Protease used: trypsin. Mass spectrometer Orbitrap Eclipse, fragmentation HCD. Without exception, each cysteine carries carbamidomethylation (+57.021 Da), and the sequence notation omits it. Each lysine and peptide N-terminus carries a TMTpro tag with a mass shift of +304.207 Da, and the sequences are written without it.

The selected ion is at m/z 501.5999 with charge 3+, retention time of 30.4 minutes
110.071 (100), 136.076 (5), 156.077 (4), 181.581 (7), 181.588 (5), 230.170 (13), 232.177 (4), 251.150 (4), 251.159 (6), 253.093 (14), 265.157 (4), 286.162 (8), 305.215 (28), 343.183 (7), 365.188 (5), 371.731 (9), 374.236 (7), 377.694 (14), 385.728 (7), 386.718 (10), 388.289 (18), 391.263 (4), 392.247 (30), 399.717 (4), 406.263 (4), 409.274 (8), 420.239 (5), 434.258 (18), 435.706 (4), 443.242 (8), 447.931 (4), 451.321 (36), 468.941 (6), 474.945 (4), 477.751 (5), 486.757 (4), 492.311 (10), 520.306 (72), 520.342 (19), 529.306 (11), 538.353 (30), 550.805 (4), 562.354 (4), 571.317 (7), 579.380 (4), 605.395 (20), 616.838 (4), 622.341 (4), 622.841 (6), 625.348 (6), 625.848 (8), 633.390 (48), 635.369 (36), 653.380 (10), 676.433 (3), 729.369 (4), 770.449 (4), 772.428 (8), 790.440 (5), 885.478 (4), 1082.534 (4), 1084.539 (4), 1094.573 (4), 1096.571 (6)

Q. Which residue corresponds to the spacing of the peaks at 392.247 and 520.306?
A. The interval measures 128.059 and matches glutamine (Q), residue mass 128.059.

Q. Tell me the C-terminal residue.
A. Lysine, written K.

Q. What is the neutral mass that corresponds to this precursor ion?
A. The value is 1501.778 Da, the product of (m/z − 1.00728) and 3.

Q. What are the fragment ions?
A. 451.321 [y1 +K], 435.706 [y4^2+ +HDS[Phospho]], 392.247 [b1 +S], 520.306 [b2 +Q], 633.390 [b3 +L], 770.449 [b4 +H], 385.728 [b4^2+], 885.478 [b5 +D], 443.242 [b5^2+], 520.342 [y2-H3PO4], 635.369 [y3-H3PO4], 772.428 [y4-H3PO4], 386.718 [y4-H3PO4^2+], 477.751 [b6-H3PO4^2+], 492.311 [a2], 605.395 [a3], 468.941 [p-H3PO4^3+], 251.150 [int LH], 253.093 [int HD], 110.071 [immonium H], 305.215 [tag ion]

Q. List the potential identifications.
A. SQLHDS[Phospho]K
Confidence: 99%